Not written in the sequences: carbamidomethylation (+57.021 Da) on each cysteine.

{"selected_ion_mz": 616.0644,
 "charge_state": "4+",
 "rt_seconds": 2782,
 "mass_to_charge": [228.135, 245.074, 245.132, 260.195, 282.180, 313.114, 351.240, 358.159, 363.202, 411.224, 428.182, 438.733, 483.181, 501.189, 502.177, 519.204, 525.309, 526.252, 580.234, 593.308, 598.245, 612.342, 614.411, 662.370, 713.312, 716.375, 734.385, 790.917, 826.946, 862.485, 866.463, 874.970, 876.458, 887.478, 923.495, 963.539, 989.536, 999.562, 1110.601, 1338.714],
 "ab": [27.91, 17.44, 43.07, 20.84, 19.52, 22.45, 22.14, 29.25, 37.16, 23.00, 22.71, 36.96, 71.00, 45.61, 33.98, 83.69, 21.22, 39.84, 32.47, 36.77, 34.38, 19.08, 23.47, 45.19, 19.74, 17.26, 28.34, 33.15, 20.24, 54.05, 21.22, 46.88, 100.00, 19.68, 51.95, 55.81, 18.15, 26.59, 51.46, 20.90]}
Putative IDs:
  TSN(deam)SQPPPAIEDLFTSLHQHIK: very likely
  TSNSQ(deam)PPPAIEDLFTSLHQHIK: long shot
These differ only in where the modification sits.
Modified residues: deamidation on N3
Chemical formula: C109H169N29O36
Monoisotopic mass: 2460.2285 Da
Matched intensity: 61%
Neutral mass: 2460.228 Da
Residues the ladder does not order: T1-Q5, P8-A9, S16-L17, Q19-H20, I21-K22
What each peak is (top candidate):
m/z 245.074: internal ED
m/z 260.195: y(2)+
m/z 282.180: internal PAI
m/z 358.159: internal IED
m/z 363.202: internal PPPA
m/z 411.224: internal PAIE
m/z 501.189: b(5)-H2O+
m/z 502.177: b(5)-NH3+
m/z 519.204: b(5)+
m/z 525.309: y(4)+
m/z 526.252: internal PAIED
m/z 598.245: b(6)-H2O+
m/z 612.342: y(10)++
m/z 662.370: y(5)+
m/z 713.312: b(7)+
m/z 734.385: y(12)++
m/z 790.917: y(13)++
m/z 862.485: y(7)+
m/z 866.463: y(15)-NH3++
m/z 874.970: y(15)++
m/z 923.495: y(16)++
m/z 963.539: y(8)+
m/z 1110.601: y(9)+
m/z 1338.714: y(11)+

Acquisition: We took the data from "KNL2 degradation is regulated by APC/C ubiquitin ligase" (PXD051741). Taxon: Arabidopsis thaliana. Conditions of this sample: extract: IgG bead affinity purification, in-gel tryptic digest. Proteolysis: trypsin. Measured on maXis.